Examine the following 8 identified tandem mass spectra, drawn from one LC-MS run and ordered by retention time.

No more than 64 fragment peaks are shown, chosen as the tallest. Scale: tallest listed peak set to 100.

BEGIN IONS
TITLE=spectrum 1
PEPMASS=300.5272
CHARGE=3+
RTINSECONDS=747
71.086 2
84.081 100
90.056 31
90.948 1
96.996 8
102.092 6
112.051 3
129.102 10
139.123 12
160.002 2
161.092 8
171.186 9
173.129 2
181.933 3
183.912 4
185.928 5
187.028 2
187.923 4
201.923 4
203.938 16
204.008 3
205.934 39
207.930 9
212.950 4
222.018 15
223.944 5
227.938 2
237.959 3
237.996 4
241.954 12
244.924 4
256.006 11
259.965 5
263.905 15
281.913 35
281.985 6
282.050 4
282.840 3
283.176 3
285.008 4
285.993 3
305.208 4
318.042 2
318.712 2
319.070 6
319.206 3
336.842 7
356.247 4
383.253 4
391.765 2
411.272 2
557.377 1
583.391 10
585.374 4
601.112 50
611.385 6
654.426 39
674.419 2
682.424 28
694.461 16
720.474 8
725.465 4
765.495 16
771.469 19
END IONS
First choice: KPGKKSIAA [0.90]
Bonds covered: 6 of 8
Protein: Cytochrome c oxidase assembly factor 7 (COA7, Q96BR5)
Fragment annotation: imm. K-NH3 = 84.081; y_1 = 90.056; y_2 = 161.092; b_3 = 283.176; b_4 = 411.272; y_7 = 674.419; y_8 = 771.469

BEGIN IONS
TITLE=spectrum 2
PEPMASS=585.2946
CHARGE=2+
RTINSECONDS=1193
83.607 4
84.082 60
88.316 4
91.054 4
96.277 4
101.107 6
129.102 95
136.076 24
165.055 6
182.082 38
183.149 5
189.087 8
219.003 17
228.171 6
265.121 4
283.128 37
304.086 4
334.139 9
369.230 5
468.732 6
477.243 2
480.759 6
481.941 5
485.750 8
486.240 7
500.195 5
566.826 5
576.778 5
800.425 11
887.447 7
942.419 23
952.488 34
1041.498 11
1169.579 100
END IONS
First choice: KVNGKDASSTY [0.99]
Bonds covered: 5 of 10
Protein: Leucine-rich repeat and WD repeat-containing protein 1 (LRWD1, Q9UFC0)
Fragment annotation: imm. K-NH3 = 84.082; a_1 = 101.107; imm. Y = 136.076; y_1 = 182.082; b_2 = 228.171; y_2-H2O = 265.121; y_2 = 283.128; b_10-H2O 2+ = 485.750; b_10-NH3 2+ = 486.240; precursor-NH3 2+ = 576.778; b_8 = 800.425; b_9 = 887.447; y_9 = 942.419; y_10 = 1041.498; precursor = 1169.579

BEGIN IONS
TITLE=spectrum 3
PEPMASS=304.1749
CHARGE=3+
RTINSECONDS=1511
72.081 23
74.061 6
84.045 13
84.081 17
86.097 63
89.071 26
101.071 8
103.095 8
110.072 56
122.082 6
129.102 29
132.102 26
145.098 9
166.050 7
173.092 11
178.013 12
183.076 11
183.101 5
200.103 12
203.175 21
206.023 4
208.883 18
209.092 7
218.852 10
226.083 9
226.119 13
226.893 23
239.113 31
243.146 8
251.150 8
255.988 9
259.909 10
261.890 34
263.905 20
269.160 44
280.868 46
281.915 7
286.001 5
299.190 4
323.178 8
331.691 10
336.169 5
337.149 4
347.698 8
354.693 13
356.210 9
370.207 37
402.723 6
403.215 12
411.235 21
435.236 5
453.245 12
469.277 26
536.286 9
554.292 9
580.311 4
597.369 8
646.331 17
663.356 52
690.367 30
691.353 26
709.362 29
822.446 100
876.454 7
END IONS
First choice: AQNKVTHL [0.99]
Bonds covered: 6 of 7
Protein: Phosphatidylinositide phosphatase SAC2 (INPP5F, Q9Y2H2)
Fragment annotation: imm. V = 72.081; imm. T = 74.061; imm. Q-NH3 = 84.045; imm. K-NH3 = 84.081; imm. L/I = 86.097; imm. Q = 101.071; imm. H = 110.072; y_1 = 132.102; b_2-NH3 = 183.076; b_2 = 200.103; y_2-H2O = 251.150; y_2 = 269.160; y_5 2+ = 299.190; y_6-NH3 2+ = 347.698; y_6 2+ = 356.210; y_3 = 370.207; y_7-H2O 2+ = 411.235; y_4 = 469.277; y_5 = 597.369; y_7-NH3 = 822.446

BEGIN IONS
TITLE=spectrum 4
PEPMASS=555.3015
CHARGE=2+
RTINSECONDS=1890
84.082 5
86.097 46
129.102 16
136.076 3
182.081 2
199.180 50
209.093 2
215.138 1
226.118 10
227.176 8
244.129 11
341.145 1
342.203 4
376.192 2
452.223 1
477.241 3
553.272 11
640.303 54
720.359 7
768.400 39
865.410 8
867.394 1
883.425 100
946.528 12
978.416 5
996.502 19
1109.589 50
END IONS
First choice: LIDKSTNRY [0.99]
Bonds covered: 7 of 8
Protein: Caspase recruitment domain-containing protein 8 (CARD8, Q9Y2G2)
Fragment annotation: imm. K-NH3 = 84.082; imm. L/I = 86.097; imm. Y = 136.076; y_1 = 182.081; a_2 = 199.180; b_2 = 227.176; int(DK) = 244.129; b_3 = 342.203; y_6-NH3 2+ = 376.192; y_3 = 452.223; y_4 = 553.272; y_5 = 640.303; y_6 = 768.400; y_7-H2O = 865.410; y_7 = 883.425; y_8 = 996.502; precursor = 1109.589

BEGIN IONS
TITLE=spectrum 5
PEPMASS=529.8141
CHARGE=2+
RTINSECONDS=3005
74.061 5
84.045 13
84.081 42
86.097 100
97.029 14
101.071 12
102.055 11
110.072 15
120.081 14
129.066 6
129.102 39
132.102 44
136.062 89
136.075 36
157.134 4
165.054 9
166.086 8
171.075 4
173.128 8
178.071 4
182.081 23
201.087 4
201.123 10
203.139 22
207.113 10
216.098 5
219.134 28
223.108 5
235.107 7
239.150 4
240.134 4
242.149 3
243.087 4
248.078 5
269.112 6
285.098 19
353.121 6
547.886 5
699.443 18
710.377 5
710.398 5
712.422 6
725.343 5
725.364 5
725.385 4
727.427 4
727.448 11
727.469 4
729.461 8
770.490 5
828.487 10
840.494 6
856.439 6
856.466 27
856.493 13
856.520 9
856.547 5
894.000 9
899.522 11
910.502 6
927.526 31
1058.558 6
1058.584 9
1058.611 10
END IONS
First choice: KQKVDLQSL [0.90]
Bonds covered: 2 of 8
Protein: Protein dpy-30 homolog (DPY30, Q9C005)
Fragment annotation: imm. Q-NH3 = 84.045; imm. K-NH3 = 84.081; imm. L/I = 86.097; imm. Q = 101.071; y_1 = 132.102; y_2-H2O = 201.123; y_2 = 219.134; b_2-H2O = 239.150; b_2-NH3 = 240.134; b_7 = 840.494; b_8-NH3 = 910.502; b_8 = 927.526

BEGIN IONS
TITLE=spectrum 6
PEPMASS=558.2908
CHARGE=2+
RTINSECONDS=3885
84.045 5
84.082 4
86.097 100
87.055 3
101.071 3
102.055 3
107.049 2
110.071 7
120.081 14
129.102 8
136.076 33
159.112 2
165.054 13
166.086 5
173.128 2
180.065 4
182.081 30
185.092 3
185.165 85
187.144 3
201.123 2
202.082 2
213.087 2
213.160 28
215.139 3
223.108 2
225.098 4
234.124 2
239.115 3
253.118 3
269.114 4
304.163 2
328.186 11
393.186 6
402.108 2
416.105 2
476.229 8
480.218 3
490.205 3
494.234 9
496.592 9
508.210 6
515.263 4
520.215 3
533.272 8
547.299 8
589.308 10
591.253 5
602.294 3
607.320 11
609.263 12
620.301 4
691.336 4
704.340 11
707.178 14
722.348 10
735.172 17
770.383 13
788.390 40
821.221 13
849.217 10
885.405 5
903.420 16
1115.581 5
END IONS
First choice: LVDPASHTLY [0.99]
Bonds covered: 6 of 9
Protein: Semaphorin-4F (SEMA4F, O95754)
Fragment annotation: imm. L/I = 86.097; imm. H = 110.071; imm. Y = 136.076; y_1 = 182.081; int(DP-CO) = 185.092; a_2 = 185.165; int(TL-CO) = 187.144; int(DP) = 213.087; b_2 = 213.160; int(TL) = 215.139; int(SH) = 225.098; int(HT) = 239.115; b_3 = 328.186; int(PASH) = 393.186; int(PASHT) = 494.234; y_4-H2O = 515.263; y_4 = 533.272; y_5-H2O = 602.294; int(PASHTL) = 607.320; y_5 = 620.301; y_6 = 691.336; y_7-H2O = 770.383; y_7 = 788.390; y_8-H2O = 885.405; y_8 = 903.420

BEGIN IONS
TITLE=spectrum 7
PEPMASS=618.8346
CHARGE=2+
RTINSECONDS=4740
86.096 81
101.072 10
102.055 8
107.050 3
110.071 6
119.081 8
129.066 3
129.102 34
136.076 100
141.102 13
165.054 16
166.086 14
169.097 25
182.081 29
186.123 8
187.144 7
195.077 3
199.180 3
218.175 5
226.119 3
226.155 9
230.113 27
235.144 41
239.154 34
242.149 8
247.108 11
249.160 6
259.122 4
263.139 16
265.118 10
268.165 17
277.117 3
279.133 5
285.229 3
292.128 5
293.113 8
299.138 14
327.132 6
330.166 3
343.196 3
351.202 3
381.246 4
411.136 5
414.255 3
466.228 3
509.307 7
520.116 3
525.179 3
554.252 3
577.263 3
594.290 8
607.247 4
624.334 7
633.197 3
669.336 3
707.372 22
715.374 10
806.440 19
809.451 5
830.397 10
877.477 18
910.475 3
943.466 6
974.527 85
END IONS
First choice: VYPAVLQDGKF [0.99]
Bonds covered: 8 of 10
Protein: Protein-associating with the carboxyl-terminal domain of ezrin (SCYL3, Q8IZE3)
Fragment annotation: imm. L/I = 86.096; imm. Q = 101.072; imm. Y = 136.076; int(PA-CO) = 141.102; y_1 = 166.086; int(PA) = 169.097; int(GK) = 186.123; a_2 = 235.144; int(LQ) = 242.149; b_2 = 263.139; int(PAV) = 268.165; y_3 = 351.202; int(PAVL) = 381.246; y_4 = 466.228; int(PAVLQ) = 509.307; y_5-NH3 = 577.263; y_5 = 594.290; int(PAVLQD) = 624.334; y_6 = 707.372; y_7 = 806.440; y_8 = 877.477; y_9 = 974.527

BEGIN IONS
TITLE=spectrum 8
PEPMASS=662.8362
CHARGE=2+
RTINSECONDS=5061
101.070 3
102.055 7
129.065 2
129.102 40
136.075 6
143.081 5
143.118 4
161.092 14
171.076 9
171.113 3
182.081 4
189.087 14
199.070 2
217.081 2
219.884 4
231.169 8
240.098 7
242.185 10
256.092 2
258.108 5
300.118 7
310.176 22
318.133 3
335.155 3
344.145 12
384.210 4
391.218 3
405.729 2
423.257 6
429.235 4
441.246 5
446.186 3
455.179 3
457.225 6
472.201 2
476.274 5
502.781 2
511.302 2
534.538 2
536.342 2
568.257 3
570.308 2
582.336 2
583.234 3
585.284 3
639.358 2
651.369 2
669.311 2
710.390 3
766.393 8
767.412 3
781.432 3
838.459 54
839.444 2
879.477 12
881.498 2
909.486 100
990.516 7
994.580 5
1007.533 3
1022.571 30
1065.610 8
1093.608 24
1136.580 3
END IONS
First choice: TSEQLDDILKY [0.99]
Bonds covered: 9 of 10
Protein: Sodium/potassium-transporting ATPase subunit alpha-1 (ATP1A1, P05023)
Fragment annotation: imm. Q = 101.070; imm. E = 102.055; imm. Y = 136.075; a_2 = 161.092; b_2-H2O = 171.076; y_1 = 182.081; b_2 = 189.087; b_3-H2O = 300.118; y_2 = 310.176; b_3 = 318.133; int(LDD) = 344.145; y_3 = 423.257; b_4 = 446.186; int(LDDI) = 457.225; int(QLDD) = 472.201; y_4 = 536.342; y_5 = 651.369; y_6 = 766.393; y_7 = 879.477; y_8-NH3 = 990.516; y_8 = 1007.533; y_9 = 1136.580

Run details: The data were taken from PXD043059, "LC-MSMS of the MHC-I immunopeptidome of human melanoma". Organism(s): Homo sapiens. Sample conditions: extract: MHC class I immunoprecipitated peptides. Note that the peptides were measured with no protease digestion. Instrument used: orbitrap.